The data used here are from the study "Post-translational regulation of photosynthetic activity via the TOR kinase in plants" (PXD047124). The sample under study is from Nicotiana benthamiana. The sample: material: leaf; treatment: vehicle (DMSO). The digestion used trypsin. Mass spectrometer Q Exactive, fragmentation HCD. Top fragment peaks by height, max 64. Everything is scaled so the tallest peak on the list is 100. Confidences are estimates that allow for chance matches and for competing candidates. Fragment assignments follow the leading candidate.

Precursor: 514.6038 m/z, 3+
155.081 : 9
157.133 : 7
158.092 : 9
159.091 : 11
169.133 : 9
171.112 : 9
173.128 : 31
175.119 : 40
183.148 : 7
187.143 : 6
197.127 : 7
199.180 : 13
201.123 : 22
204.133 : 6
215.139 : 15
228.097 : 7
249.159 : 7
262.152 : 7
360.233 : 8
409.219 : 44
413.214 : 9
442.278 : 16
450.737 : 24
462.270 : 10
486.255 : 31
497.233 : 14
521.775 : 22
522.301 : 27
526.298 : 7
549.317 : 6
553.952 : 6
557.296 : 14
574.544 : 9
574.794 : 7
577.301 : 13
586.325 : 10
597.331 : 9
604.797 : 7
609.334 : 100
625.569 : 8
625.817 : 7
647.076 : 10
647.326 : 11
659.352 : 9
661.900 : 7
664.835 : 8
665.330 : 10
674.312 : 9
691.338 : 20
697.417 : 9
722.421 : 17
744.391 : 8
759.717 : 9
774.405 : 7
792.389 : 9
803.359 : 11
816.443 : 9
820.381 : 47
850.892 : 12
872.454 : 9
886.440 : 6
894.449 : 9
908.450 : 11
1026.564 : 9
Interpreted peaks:
158.09	y1-NH3
175.12	y1
262.15	y2
409.22	y3
462.27	b4
522.30	y4
577.30	b5
609.33	y5
674.31	b6-NH3
691.34	b6
722.42	y6
792.39	a7
803.36	b7-NH3
820.38	b7
Peptide call: KGLYDNELSLFSR
Chance of being right: 99%
Elemental formula: C69H108N18O22
Theoretical neutral mass: 1540.7886 Da
Mass error: +0.7 ppm